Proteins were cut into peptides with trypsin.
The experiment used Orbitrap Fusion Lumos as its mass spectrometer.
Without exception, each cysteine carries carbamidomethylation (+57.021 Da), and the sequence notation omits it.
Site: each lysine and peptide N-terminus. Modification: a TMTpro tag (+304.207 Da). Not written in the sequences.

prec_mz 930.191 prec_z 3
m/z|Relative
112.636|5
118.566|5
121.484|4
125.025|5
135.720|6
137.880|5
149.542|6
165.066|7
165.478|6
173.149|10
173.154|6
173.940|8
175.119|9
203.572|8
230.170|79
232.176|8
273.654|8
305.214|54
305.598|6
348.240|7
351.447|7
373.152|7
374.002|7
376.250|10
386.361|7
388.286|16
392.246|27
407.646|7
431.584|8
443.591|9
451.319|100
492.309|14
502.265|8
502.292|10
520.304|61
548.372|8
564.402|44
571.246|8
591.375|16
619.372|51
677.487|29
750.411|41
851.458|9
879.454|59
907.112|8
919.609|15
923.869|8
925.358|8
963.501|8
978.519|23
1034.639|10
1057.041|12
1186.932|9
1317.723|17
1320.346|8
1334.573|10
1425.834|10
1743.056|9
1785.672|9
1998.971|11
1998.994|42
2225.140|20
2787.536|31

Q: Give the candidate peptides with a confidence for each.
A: SQVMEVGGDKDDEIILK
Certainty: 0.99
Other possibilities: nothing close

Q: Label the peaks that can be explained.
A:
305.214	tag ion
392.246	b1
451.319	y1
492.309	a2
502.292	b2-H2O
520.304	b2
564.402	y2
591.375	a3
619.372	b3
677.487	y3
750.411	b4
851.458	a5
879.454	b5
919.609	y5
978.519	b6
1034.639	y6
1998.994	b13
2225.140	b15